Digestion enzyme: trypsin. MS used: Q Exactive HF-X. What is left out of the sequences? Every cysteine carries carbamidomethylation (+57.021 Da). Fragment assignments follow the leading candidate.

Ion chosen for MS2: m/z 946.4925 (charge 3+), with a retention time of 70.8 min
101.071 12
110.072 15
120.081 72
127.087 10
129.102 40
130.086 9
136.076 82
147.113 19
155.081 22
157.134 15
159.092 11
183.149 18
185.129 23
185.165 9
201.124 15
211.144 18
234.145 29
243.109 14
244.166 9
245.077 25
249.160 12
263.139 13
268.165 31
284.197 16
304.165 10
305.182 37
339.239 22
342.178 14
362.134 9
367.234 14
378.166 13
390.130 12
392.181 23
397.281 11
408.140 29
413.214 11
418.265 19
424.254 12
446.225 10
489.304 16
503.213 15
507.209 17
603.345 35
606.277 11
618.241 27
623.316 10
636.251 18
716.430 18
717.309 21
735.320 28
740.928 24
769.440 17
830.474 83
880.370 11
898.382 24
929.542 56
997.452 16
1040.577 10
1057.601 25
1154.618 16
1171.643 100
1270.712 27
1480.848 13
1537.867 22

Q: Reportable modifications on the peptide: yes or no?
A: No modifications to list.

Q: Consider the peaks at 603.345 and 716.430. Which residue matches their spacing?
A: The interval measures 113.085 and matches leucine or isoleucine (L/I), residue mass 113.084.

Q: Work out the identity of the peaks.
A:
mz,ion
147.113,y1
234.145,y2
305.182,y3
418.265,y4
489.304,y5
603.345,y6
716.430,y7
830.474,y8
929.542,y9
1057.601,y10
1171.643,y11
1270.712,y12
1480.848,y14
740.928,y14 2+
1537.867,y15
769.440,y15 2+
245.077,b2
408.140,b3
636.251,b5
735.320,b6
898.382,b7
997.452,b8
129.102,y1-H2O
130.086,y1-NH3
201.124,y4-NH3 2+
1040.577,y10-NH3
1154.618,y11-NH3
390.130,b3-H2O
503.213,b4-H2O
618.241,b5-H2O
717.309,b6-H2O
880.370,b7-H2O
127.087,int(GP-CO)
155.081,int(GP)
157.134,int(AL-CO)
183.149,int(PL-CO)
185.129,int(AL)
211.144,int(PL)
243.109,int(NQ)
263.139,int(VY)
268.165,int(GPL)
304.165,int(VFG)
342.178,int(VNQ)
367.234,int(VGPL)
378.166,int(DVY)
392.181,int(DYL)
413.214,int(NINA)
424.254,int(PLVN)
507.209,int(DYLD)
101.071,immonium Q
120.081,immonium F
136.076,immonium Y

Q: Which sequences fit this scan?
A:
  EDYLDVYVFGVGPLVNQVNINALASK (confident)